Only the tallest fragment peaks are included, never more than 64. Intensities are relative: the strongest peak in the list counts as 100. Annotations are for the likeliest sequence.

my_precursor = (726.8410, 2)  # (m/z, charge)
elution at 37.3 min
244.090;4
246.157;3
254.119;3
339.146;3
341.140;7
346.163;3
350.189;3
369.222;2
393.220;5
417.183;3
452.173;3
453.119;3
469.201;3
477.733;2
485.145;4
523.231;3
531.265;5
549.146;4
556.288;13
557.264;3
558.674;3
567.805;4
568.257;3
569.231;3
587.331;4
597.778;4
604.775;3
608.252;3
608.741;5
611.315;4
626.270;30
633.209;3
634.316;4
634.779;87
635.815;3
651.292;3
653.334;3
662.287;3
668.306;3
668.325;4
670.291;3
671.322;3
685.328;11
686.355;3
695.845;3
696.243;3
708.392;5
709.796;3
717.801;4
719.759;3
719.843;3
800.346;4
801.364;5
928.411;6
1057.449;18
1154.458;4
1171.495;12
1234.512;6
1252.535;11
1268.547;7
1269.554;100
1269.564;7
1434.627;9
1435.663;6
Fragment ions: 244.090 [int. NE], 246.157 [y2+], 393.220 [y3+], 469.201 [int. PNEQ], 556.288 [y4+], 626.270 [y10-NH3++], 634.779 [y10++], 653.334 [b6+], 668.306 [y5-NH3+], 670.291 [y11++], 685.328 [y5+], 800.346 [y6+], 928.411 [y7+], 1057.449 [y8+], 1154.458 [y9-NH3+], 1171.495 [y9+], 1268.547 [y10+]
Putative IDs:
- IAPNEQDEYFAR (almost certain)
Chemical formula: C64H93N17O22; Monoisotopic mass: 1451.6681 Da; Precursor mass error: -0.5 ppm; Explained intensity: 44%; Bonds covered: 10 of 11; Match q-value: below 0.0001; Observed mass: 1451.667 Da

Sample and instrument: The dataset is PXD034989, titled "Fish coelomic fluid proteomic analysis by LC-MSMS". Proteins were proteolysed with trypsin. The mass spectrometer was timsTOF Pro.